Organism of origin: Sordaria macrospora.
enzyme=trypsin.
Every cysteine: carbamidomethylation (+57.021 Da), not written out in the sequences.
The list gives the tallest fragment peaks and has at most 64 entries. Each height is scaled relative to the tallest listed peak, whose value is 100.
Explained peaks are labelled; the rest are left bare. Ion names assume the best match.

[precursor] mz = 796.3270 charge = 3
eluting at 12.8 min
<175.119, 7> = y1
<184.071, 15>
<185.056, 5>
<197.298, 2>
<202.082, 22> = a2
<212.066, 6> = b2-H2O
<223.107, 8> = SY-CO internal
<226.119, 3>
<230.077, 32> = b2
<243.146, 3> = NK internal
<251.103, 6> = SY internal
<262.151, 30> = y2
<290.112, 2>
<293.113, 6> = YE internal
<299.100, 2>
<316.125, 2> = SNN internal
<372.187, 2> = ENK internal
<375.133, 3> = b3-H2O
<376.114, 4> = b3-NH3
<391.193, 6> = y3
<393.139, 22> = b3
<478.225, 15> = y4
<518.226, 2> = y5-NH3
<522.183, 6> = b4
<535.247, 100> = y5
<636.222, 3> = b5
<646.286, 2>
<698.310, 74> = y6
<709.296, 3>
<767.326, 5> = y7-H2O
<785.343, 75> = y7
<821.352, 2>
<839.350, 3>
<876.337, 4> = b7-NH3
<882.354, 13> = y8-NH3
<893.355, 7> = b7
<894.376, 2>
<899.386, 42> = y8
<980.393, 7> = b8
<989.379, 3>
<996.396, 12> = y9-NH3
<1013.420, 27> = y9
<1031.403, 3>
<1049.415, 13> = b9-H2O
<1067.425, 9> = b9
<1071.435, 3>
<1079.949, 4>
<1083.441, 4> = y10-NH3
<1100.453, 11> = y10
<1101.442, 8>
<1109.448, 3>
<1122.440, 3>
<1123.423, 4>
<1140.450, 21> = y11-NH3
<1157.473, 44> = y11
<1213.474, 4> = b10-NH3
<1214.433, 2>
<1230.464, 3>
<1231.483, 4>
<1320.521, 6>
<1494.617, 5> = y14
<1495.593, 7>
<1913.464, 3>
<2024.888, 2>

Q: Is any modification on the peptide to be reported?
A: Nope.

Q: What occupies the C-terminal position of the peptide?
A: Arginine (R)

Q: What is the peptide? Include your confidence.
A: NDYENKESSYGSNNSYGSESR
Estimated probability: 99%

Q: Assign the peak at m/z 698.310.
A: m/z 698.310, ion y6, the last 6 residues (YGSESR), charge 1+.